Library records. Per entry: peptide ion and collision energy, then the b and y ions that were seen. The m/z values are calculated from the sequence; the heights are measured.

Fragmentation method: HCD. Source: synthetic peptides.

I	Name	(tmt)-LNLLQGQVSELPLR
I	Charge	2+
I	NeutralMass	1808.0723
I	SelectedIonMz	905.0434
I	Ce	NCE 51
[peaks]
175.119 / 539 "y1"
288.203 / 40 "y2"
343.254 / 569 "b1"
385.256 / 200 "y3"
457.297 / 999 "b2"
498.340 / 170 "y4"
570.381 / 529 "b3"
627.382 / 20 "y5"
683.465 / 240 "b4"
714.414 / 20 "y6"
811.524 / 80 "b5"
813.483 / 10 "y7"
868.545 / 60 "b6"
996.604 / 30 "b7"
998.563 / 20 "y9"

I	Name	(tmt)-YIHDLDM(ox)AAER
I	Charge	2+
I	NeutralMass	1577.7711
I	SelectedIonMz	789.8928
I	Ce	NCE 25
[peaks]
175.119 / 30 "y1"
393.234 / 40 "b1"
506.318 / 40 "b2"
593.271 / 60 "y5"
643.377 / 20 "b3"
758.403 / 999 "b4"
821.382 / 50 "y7"
936.409 / 10 "y8"
986.514 / 40 "b6"
1073.468 / 20 "y9"

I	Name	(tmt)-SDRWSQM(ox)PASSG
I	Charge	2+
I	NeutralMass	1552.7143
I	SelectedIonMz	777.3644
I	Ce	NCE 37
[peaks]
163.071 / 164 "y2"
250.103 / 313 "y3"
418.193 / 999 "y5"
432.229 / 820 "b2"
495.254 / 984 "b6 2+"
568.771 / 656 "b7 2+"
588.330 / 224 "b3"
617.298 / 149 "b8 2+"
652.816 / 656 "b9 2+"
696.332 / 373 "b10 2+"
861.442 / 164 "b5"
989.500 / 447 "b6"
1136.536 / 149 "b7"

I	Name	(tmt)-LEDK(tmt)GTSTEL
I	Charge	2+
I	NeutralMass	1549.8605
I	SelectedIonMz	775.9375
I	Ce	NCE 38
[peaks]
343.254 / 370 "b1"
472.297 / 310 "b2"
501.305 / 150 "b5 2+"
551.829 / 240 "b6 2+"
587.324 / 999 "b3"
595.345 / 340 "b7 2+"
645.869 / 340 "b8 2+"
710.390 / 709 "b9 2+"
964.551 / 460 "y7"
1079.578 / 120 "y8"
1208.621 / 170 "y9"

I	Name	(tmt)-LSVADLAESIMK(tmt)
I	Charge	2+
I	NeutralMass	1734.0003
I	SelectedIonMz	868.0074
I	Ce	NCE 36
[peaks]
343.254 / 949 "b1"
376.276 / 999 "y1"
430.286 / 310 "b2"
507.316 / 310 "y2"
529.355 / 240 "b3"
600.392 / 180 "b4"
620.400 / 110 "y3"
707.432 / 220 "y4"
715.419 / 589 "b5"
828.503 / 180 "b6"
836.475 / 150 "y5"
899.540 / 140 "b7"
907.512 / 160 "y6"
1020.596 / 170 "y7"
1028.583 / 140 "b8"
1115.615 / 90 "b9"
1135.623 / 110 "y8"
1206.660 / 160 "y9"
1305.729 / 30 "y10"
1359.739 / 50 "b11"

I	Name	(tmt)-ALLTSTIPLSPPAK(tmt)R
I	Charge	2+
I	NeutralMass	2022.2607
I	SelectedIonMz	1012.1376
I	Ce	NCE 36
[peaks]
175.119 / 110 "y1"
301.207 / 310 "b1"
414.291 / 400 "b2"
527.375 / 330 "b3"
532.377 / 10 "y2"
547.848 / 90 "y8 2+"
603.414 / 10 "y3"
628.423 / 210 "b4"
698.430 / 20 "y11 2+"
700.467 / 40 "y4"
715.455 / 180 "b5"
748.954 / 20 "y12 2+"
797.519 / 280 "y5"
816.503 / 320 "b6"
884.552 / 100 "y6"
929.587 / 250 "b7"
997.636 / 40 "y7"
1094.688 / 999 "y8"
1139.724 / 30 "b9"
1207.772 / 130 "y9"
1226.756 / 50 "b10"
1308.820 / 130 "y10"
1395.852 / 170 "y11"
1496.900 / 220 "y12"
1609.984 / 100 "y13"
1723.068 / 50 "y14"

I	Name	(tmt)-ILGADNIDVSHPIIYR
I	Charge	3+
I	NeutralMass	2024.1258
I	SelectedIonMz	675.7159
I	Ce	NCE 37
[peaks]
175.119 / 190 "y1"
331.205 / 40 "y5 2+"
338.182 / 50 "y2"
343.254 / 210 "b1"
399.735 / 60 "y6 2+"
443.251 / 20 "y7 2+"
451.266 / 70 "y3"
456.338 / 160 "b2"
492.785 / 20 "y8 2+"
513.360 / 130 "b3"
550.298 / 20 "y9 2+"
564.350 / 60 "y4"
584.397 / 200 "b4"
661.403 / 999 "y5"
682.872 / 10 "b11 2+"
699.424 / 390 "b5"
798.462 / 160 "y6"
813.467 / 500 "b6"
841.947 / 40 "y15 2+"
885.494 / 260 "y7"
926.551 / 60 "b7"
984.562 / 120 "y8"
1041.578 / 270 "b8"
1099.589 / 180 "y9"
1140.646 / 60 "b9"
1212.674 / 20 "y10"
1227.678 / 70 "b10"

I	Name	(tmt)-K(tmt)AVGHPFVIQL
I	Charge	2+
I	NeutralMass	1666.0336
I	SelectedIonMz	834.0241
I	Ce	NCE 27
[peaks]
260.160 / 30 "y2"
373.245 / 30 "y3"
476.311 / 170 "b5 2+"
524.837 / 40 "b6 2+"
587.428 / 30 "b1"
598.371 / 400 "b7 2+"
647.905 / 999 "b8 2+"
658.465 / 20 "b2"
704.447 / 979 "b9 2+"
716.434 / 180 "y6"
757.534 / 40 "b3"
768.477 / 699 "b10 2+"
814.555 / 40 "b4"
853.493 / 10 "y7"
910.515 / 20 "y8"
951.614 / 260 "b5"
1195.735 / 10 "b7"
1294.804 / 20 "b8"

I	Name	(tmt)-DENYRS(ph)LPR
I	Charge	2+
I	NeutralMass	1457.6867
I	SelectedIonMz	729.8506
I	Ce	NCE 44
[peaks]
175.119 / 999 "y1"
272.172 / 490 "y2"
345.197 / 769 "b1"
385.256 / 260 "y3"
454.227 / 280 "b5 2+"
474.240 / 350 "b2"
588.283 / 480 "b3"
751.346 / 310 "b4"

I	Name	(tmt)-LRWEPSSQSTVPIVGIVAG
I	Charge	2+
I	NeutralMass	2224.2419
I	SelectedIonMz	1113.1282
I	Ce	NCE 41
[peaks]
147.076 / 58 "y2"
246.145 / 43 "y3"
343.254 / 58 "b1"
499.355 / 130 "b2"
650.846 / 652 "b9 2+"
685.435 / 43 "b3"
701.370 / 999 "b10 2+"
750.904 / 579 "b11 2+"
799.430 / 159 "b12 2+"
814.477 / 376 "b4"
855.972 / 87 "b13 2+"
934.017 / 43 "b15 2+"
998.562 / 29 "b6"
1085.594 / 58 "b7"
1213.653 / 58 "b8"
1300.685 / 43 "b9"
1401.732 / 174 "b10"
1500.801 / 130 "b11"

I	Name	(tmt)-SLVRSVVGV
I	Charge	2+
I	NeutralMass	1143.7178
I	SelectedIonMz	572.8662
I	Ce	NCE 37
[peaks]
118.086 / 290 "y1"
175.108 / 999 "y2"
274.176 / 340 "y3"
317.202 / 450 "b1"
343.232 / 949 "b4 2+"
386.748 / 599 "b5 2+"
430.286 / 519 "b2"
436.282 / 649 "b6 2+"
485.816 / 619 "b7 2+"
514.327 / 569 "b8 2+"
529.355 / 559 "b3"
616.378 / 110 "y6"
685.456 / 30 "b4"
715.446 / 120 "y7"
772.488 / 20 "b5"
828.530 / 160 "y8"
871.556 / 60 "b6"
1027.646 / 20 "b8"

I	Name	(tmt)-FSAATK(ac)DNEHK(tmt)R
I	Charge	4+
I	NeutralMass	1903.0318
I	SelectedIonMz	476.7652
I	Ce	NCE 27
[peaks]
175.119 / 80 "y1"
266.692 / 30 "y2 2+"
304.845 / 20 "y5 3+"
335.222 / 100 "y3 2+"
377.239 / 30 "b1"
399.743 / 40 "y4 2+"
399.889 / 130 "y7 3+"
433.572 / 340 "y8 3+"
456.764 / 260 "y5 2+"
457.251 / 210 "y9 3+"
464.271 / 230 "b2"
514.278 / 889 "y6 2+"
535.308 / 729 "b3"
577.314 / 30 "b11 3+"
599.331 / 799 "y7 2+"
606.345 / 519 "b4"
649.854 / 999 "y8 2+"
685.373 / 160 "y9 2+"
707.393 / 120 "b5"
720.891 / 30 "y10 2+"